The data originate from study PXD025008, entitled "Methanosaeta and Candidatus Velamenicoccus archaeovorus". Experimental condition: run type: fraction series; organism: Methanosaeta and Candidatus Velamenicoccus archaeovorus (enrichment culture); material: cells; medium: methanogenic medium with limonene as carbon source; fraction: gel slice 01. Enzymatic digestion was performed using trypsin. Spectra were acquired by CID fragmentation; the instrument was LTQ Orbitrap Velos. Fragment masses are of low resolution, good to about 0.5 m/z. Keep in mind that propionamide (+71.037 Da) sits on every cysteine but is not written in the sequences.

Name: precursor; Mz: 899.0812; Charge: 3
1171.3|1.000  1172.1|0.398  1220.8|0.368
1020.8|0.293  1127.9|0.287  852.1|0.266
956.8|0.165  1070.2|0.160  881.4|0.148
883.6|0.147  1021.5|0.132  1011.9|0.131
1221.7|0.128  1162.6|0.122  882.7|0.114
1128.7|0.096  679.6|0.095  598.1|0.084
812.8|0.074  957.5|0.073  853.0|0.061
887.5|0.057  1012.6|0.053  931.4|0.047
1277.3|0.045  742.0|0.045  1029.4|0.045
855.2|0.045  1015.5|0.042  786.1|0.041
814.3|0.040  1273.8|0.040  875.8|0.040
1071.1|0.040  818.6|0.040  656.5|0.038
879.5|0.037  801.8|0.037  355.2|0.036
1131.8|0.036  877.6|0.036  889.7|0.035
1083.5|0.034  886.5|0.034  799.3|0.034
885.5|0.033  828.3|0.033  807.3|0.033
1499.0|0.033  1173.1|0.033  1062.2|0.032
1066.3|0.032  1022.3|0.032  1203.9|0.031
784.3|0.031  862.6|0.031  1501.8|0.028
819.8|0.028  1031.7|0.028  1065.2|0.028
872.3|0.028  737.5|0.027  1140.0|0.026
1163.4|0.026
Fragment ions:
598.1	y(10)^2
679.6	y(11)^2 +Y
882.7	y(14)^2 +YED
956.8	y(15)^2 +F
1020.8	y(16)^2 +Q
1070.2	y(17)^2 +V
1127.9	y(18)^2 +D
1171.3	y(19)^2 +S
1220.8	y(20)^2 +V
1277.3	y(21)^2 +L
852.1	y(21)^3
355.2	b(4)
656.5	b(7) +SDV
784.3	b(8) +Q
931.4	b(9) +F
1501.8	b(13)
881.4	b(15)^2 +PY
1031.7	b(17)^2 +HY
1011.9	y(16)-18^2 or y(16)-17^2
Assignment: AALVSDVQFYEDYPYHYASDVSR
Assignment confidence: 99%
Mods: none
Share of listed intensity explained: 57%
Bonds covered: 12 of 22